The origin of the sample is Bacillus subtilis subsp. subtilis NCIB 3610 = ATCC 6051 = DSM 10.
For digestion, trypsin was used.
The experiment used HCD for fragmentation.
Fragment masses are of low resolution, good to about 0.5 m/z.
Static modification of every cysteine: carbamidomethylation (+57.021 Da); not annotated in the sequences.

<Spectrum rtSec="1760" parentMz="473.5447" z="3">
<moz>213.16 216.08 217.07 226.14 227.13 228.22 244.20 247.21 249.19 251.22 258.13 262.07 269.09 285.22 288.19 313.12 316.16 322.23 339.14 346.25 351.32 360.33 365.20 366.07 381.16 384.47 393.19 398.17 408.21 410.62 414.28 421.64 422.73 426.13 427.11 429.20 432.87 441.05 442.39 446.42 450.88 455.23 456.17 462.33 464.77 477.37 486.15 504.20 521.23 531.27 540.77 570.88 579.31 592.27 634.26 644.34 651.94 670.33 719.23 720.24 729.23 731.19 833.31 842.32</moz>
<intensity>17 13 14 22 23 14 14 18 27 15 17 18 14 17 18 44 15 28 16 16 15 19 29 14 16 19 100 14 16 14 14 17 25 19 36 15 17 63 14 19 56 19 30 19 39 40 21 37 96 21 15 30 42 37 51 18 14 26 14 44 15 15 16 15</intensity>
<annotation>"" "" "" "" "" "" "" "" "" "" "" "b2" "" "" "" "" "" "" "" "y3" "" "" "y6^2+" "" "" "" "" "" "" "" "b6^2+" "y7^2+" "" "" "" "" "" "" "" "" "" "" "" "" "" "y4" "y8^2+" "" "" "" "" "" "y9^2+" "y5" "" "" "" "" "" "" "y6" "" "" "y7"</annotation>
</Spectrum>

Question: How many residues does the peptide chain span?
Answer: The peptide has 11 residues.

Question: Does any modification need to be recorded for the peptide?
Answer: Yes, report oxidation on M2.

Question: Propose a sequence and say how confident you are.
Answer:
- NM(ox)WEIHDMAQK | 0.99

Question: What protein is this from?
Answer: Antilisterial bacteriocin subtilosin biosynthesis protein AlbA (albA, P71011), residues 270 to 280.

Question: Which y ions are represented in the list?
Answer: y3, y4, y5, y6, y7, y8 and y9.

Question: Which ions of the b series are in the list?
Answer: b2 and b6.